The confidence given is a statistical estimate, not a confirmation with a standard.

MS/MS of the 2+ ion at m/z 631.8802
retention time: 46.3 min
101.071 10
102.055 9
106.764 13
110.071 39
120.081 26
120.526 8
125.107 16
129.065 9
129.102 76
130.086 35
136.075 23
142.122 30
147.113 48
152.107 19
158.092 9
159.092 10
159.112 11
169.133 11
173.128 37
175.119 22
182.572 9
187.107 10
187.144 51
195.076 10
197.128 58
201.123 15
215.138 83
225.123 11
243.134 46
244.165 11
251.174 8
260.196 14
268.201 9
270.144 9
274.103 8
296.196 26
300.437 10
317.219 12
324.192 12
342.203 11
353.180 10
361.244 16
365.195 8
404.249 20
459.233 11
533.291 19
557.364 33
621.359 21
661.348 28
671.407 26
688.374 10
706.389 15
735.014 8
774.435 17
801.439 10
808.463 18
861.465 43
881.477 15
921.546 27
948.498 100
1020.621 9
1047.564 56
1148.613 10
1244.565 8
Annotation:
a2: 215.138
y1-H2O: 129.102
y1: 147.113
b2: 243.134
H immonium: 110.071
y1-NH3: 130.086
y5: 557.364
y8: 921.546
y6: 671.407
y7: 808.463
y3: 361.244
b6: 706.389
y2: 260.196
b3-H2O: 324.192
b2-H2O: 225.123
b3: 342.203
b6-H2O: 688.374
a1: 102.055
y9: 1020.621
internal LHN: 365.195
Possible identities: {"ELVLHNPVTLK": "fairly confident"}
Modifications: none
Precursor mass error: +5.1 ppm
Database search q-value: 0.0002
Source protein: Probable ATP-dependent RNA helicase DDX56 (Ddx56, Q9D0R4)
Location: 209-219
Neutral mass: 1261.746 Da

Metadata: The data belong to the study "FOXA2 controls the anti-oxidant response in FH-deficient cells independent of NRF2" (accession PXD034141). The biological source of the sample is Mus musculus. Sample details: strain: Fh1-/- clone 1 cell line; material: cells; genotype: Fh1 knockout; time: 48 hours culture; extract: RIME immunoprecipitation, on-bead tryptic digest. Peptides were produced with trypsin as the protease. Acquisition: HCD on Q Exactive HF.